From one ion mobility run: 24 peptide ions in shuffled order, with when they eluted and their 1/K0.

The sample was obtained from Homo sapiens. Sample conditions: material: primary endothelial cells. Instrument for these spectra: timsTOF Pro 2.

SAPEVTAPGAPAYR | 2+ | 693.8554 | 19.6 min | 0.950
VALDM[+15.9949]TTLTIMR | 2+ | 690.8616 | 40.9 min | 0.979
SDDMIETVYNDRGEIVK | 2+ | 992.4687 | 36.6 min | 1.175
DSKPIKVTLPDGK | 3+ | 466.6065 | 19.9 min | 0.795
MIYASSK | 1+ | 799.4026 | 9.5 min | 1.114
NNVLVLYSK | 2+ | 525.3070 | 28.6 min | 0.867
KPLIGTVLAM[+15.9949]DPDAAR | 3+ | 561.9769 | 32.1 min | 0.873
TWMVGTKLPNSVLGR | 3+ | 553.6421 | 42.3 min | 0.800
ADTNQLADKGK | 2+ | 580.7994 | 6.4 min | 0.922
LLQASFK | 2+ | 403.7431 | 20.3 min | 0.738
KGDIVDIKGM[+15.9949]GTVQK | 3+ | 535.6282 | 13.3 min | 0.847
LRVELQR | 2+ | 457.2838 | 22.4 min | 0.842
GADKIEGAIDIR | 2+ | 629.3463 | 22.8 min | 0.956
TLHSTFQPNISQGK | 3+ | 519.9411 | 17.9 min | 0.820
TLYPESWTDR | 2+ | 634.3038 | 28.5 min | 0.946
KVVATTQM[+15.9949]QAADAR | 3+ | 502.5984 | 7.1 min | 0.852
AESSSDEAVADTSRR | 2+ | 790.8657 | 7.2 min | 1.092
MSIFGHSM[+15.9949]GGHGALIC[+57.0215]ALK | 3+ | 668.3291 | 36.4 min | 0.897
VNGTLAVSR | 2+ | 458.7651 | 11.9 min | 0.808
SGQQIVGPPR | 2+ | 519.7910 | 13.2 min | 0.844
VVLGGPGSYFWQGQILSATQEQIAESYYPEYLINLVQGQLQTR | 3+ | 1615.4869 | 64.0 min | 1.307
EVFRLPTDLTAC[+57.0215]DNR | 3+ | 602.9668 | 39.3 min | 0.814
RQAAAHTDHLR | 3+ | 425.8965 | 5.3 min | 0.778
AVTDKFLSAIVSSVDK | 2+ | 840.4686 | 55.1 min | 1.129